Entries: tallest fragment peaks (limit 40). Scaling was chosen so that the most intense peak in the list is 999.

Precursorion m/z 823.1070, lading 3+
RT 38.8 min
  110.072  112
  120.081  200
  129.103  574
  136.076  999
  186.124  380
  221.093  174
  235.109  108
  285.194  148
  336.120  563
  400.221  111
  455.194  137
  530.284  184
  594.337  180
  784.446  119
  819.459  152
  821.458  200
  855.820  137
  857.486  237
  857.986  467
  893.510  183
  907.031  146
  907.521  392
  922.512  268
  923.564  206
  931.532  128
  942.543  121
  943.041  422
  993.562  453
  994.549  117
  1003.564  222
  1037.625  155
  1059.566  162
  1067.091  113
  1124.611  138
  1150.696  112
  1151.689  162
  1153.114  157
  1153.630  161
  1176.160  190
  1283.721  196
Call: YGDFTAVAYESLLDGKGHLALVK, very likely
Chemical formula: C114H175N27O34 | Calculated monoisotopic mass: 2466.2795 Da | Mass error: +8.0 ppm | Explained intensity: 41% | Backbone bonds with an ion: 7 of 22 | From protein: Riboflavin biosynthesis protein RibBA (ribBA, A0A1M6KFX9) | Neutral mass: 2466.299 Da | Residues the ladder does not order: Y1-G2, F4-T5, A8-L12, D14-K23
Fragment ions:
  110.072  112 (Imm-H)
  120.081  200 (Imm-F)
  129.103  574 (y1-H2O)
  136.076  999 (Imm-Y)
  186.124  380 (unassigned)
  221.093  174 (b2)
  235.109  108 (unassigned)
  285.194  148 (unassigned)
  336.120  563 (b3)
  400.221  111 (unassigned)
  455.194  137 (unassigned)
  530.284  184 (unassigned)
  594.337  180 (unassigned)
  784.446  119 (unassigned)
  819.459  152 (unassigned)
  821.458  200 (unassigned)
  855.820  137 (unassigned)
  857.486  237 (y16²⁺)
  857.986  467 (y16²⁺ iso1)
  893.510  183 (unassigned)
  907.031  146 (y17²⁺)
  907.521  392 (unassigned)
  922.512  268 (unassigned)
  923.564  206 (unassigned)
  931.532  128 (unassigned)
  942.543  121 (y18²⁺)
  943.041  422 (unassigned)
  993.562  453 (unassigned)
  994.549  117 (unassigned)
  1003.564  222 (unassigned)
  1037.625  155 (y10)
  1059.566  162 (unassigned)
  1067.091  113 (unassigned)
  1124.611  138 (unassigned)
  1150.696  112 (y11)
  1151.689  162 (unassigned)
  1153.114  157 (unassigned)
  1153.630  161 (unassigned)
  1176.160  190 (unassigned)
  1283.721  196 (unassigned)
Likely interfering peptide: GKVDTLITIPNDRLLQVIDKHTSIVEAFR (4+), giving b2 186.124, b3 285.194, b4 400.221, y7 821.458, y8 922.512, y9 1059.566

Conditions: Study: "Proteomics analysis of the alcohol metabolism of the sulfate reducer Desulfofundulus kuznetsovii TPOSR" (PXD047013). Organism(s): Desulfofundulus sp. TPOSR. Recorded for this sample: strain: TPOSR (DSM 110707); genome: GCF_011393055.1; material: cells; treatment: lactate (20 mM) as electron donor; time: mid-exponential phase. The protease used was trypsin. Mass spectrometer Orbitrap Exploris 480, fragmentation HCD.